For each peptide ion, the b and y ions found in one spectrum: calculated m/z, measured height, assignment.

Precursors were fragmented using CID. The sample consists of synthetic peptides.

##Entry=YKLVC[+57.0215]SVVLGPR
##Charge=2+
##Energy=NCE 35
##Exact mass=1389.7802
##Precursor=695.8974
m/z (Th)  Rel. Int.  label
887.477  100  y8
1099.629  98  y10
986.545  71  y9
727.446  28  y7
292.166  26  b2
504.318  24  b4
614.366  23  y11^2
405.250  21  b3
541.346  18  y5
329.193  17  y3
1062.602  16  b9
442.277  14  y4
664.349  13  b5
949.518  9  b8
640.414  9  y6
850.449  8  b7
1119.623  4  b10
751.381  3  b6
272.172  2  y2
444.242  1  y8^2
560.315  1  b10^2
1216.676  1  b11
550.318  1  y10^2
608.842  1  b11^2
493.776  1  y9^2
376.194  1  b6^2
475.262  1  b8^2
1227.724  1  y11
320.711  1  y6^2
364.227  1  y7^2

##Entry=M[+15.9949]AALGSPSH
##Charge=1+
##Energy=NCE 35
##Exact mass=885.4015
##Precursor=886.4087
m/z (Th)  Rel. Int.  label
340.162  100  y3
597.299  66  y6
668.336  51  y7
484.215  46  y5
547.254  19  b6
731.339  17  b8
427.194  16  y4
644.307  7  b7
403.201  6  b4
290.117  6  b3
739.373  4  y8
460.222  2  b5

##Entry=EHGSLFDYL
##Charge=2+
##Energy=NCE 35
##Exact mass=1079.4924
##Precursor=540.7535
m/z (Th)  Rel. Int.  label
475.206  100  b8^2
949.405  53  b8
786.342  36  b7
295.165  23  y2
671.315  20  b6
410.192  10  y3
524.246  8  b5
557.261  5  y4
393.674  3  b7^2
411.162  3  b4
670.345  1  y5
951.457  1  y8
814.398  1  y7
267.109  1  b2
324.130  1  b3
336.161  1  b6^2
757.377  1  y6

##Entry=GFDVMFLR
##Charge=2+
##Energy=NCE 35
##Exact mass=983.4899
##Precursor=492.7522
m/z (Th)  Rel. Int.  label
566.312  100  y4
780.407  87  y6
419.193  64  b4
435.271  64  y3
464.241  52  y7^2
550.233  41  b5
320.124  34  b3
665.380  32  y5
810.385  25  b7
205.097  24  b2
288.203  17  y2
697.301  15  b6
175.119  14  y1
390.707  3  y6^2
333.194  1  y5^2
927.476  1  y7

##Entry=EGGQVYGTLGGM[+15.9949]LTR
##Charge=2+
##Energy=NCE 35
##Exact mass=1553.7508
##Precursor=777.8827
m/z (Th)  Rel. Int.  label
1084.546  100  y10
921.482  97  y9
650.329  75  y6
763.413  30  y7
593.308  22  y5
634.283  19  b6
1183.614  19  y11
905.436  17  b9
864.461  17  y8
471.220  12  b5
962.458  6  b10
389.251  6  y3
536.286  6  y4
691.305  6  b7
372.151  5  b4
1279.599  4  b13
1166.515  4  b12
276.167  4  y2
1380.646  4  b14
656.340  4  y12^2
684.851  3  y13^2
792.352  2  b8
1019.479  2  b11
713.361  2  y14^2
592.311  1  y11^2
542.776  1  y10^2
1311.673  1  y12
244.093  1  b3
461.245  1  y9^2
1425.715  1  y14
382.210  1  y7^2
1368.694  1  y13

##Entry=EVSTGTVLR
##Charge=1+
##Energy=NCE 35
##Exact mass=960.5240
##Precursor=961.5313
m/z (Th)  Rel. Int.  label
646.388  100  y6
316.150  74  b3
733.420  56  y7
832.489  36  y8
488.319  36  y4
787.420  27  b8
545.341  12  y5
288.203  10  y2
387.271  7  y3
417.198  2  b4

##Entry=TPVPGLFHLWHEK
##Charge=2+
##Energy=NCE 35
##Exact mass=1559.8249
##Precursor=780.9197
m/z (Th)  Rel. Int.  label
632.335  100  y10^2
681.870  41  y11^2
1263.663  38  y10
1148.625  15  b10
849.437  15  y6
849.462  15  b8
707.867  14  b12^2
730.396  14  y12^2
574.816  12  b10^2
425.222  11  y6^2
425.235  11  b8^2
712.378  11  y5
712.403  11  b7
599.294  9  y4
298.176  9  b3
583.809  8  y9^2
996.505  7  y7
1285.684  6  b11
643.346  6  b11^2
555.298  5  y8^2
962.546  5  b9
1414.727  5  b12
413.214  4  y3
1109.589  3  y8
1166.611  3  y9
1362.732  3  y11
565.334  3  b6
452.250  3  b5
395.229  3  b4
276.155  2  y2
1459.784  1  y12